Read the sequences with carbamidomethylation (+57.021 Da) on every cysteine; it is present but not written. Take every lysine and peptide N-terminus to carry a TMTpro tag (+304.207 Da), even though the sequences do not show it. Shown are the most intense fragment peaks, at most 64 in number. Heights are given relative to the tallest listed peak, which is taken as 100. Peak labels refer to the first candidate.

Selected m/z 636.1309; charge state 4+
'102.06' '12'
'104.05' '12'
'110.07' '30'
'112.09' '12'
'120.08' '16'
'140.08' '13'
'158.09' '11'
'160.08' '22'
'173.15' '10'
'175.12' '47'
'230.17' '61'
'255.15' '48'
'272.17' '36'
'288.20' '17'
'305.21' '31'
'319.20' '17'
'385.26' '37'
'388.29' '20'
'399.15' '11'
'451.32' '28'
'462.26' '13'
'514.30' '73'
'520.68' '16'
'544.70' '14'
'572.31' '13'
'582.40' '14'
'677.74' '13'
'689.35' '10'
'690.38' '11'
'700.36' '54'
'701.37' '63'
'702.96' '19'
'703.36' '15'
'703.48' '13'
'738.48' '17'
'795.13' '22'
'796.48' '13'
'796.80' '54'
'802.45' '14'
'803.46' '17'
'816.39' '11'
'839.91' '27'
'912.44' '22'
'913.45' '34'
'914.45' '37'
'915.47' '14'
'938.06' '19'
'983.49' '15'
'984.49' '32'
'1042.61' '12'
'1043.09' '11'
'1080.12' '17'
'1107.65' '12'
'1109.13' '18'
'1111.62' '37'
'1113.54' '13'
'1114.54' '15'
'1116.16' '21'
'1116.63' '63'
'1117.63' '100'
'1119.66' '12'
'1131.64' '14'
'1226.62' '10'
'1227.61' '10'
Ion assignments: imm E = 102.06, imm R-NH3 = 112.09, imm F = 120.08, y1-NH3+ = 158.09, y1+ = 175.12, y2-NH3+ = 255.15, y2+ = 272.17, tag ion = 305.21, y3+ = 385.26, internal-PDAD = 399.15, y4+ = 514.30, y6+ = 700.36, y8+ = 912.44, y9+ = 983.49
Likeliest peptide: KFKLEAPDADELPR (confidence 99%)
Modified residues: only the fixed ones | Formula: C97[13C]21H192N22[15N]6O32 | Calculated mass: 2540.4784 Da | Explained intensity: 28% | Bond coverage: 7 of 13 | Protein: Aconitate hydratase, mitochondrial (Aco2, Q99KI0) | Location: 521-534 | Protein's organism: Mus musculus | Measured neutral mass: 2540.494 Da | Order not shown by the fragments: K1-E5, P7-D8, A9-D10

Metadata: Organism of origin: Mus musculus. The sample: material: medial prefrontal cortex. The peptides come from proteins digested with trypsin. Acquisition was done on Orbitrap Fusion Lumos.